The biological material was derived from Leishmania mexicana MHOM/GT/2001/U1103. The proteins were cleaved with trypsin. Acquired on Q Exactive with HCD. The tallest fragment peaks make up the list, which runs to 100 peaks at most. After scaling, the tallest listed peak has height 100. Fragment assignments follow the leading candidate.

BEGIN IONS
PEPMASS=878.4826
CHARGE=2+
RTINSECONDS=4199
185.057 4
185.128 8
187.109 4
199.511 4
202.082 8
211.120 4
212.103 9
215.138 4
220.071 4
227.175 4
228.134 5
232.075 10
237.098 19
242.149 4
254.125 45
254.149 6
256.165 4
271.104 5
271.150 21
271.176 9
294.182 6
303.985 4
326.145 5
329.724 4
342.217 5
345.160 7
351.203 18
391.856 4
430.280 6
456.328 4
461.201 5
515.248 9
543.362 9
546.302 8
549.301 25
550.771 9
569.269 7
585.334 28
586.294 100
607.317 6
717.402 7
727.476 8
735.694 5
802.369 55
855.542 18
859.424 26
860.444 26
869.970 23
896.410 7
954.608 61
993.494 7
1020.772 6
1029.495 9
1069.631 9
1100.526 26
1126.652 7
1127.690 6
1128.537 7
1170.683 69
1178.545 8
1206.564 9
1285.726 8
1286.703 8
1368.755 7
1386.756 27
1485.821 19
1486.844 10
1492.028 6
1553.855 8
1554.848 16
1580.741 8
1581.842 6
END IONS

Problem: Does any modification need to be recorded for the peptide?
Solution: No modification to report.

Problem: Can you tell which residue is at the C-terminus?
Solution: Residue: arginine (R).

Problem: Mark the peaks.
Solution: 185.128 internal AI, 227.175 internal IL, 228.134 internal VQ, 254.125 b2-NH3, 256.165 internal LAA, 271.150 b2, 271.176 y2-NH3, 342.217 y3-NH3, 430.280 y4, 515.248 b9(2+), 543.362 y5, 550.771 b10(2+), 569.269 b5-NH3, 586.294 b5, 607.317 b11(2+), 727.476 y7, 802.369 b7, 855.542 y8, 869.970 parent-NH3(2+), 954.608 y9, 1029.495 b9, 1069.631 y10, 1100.526 b10, 1170.683 y11, 1285.726 y12, 1368.755 y13-H2O, 1386.756 y13, 1485.821 y14, 1553.855 a15, 1581.842 b15

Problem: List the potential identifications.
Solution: NRVTDTDVQAILAALR
Chance of being right: 0.90

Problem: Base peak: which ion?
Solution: At m/z 586.294 the ion is b5, which denotes the first 5 residues (NRVTD), charge 1+.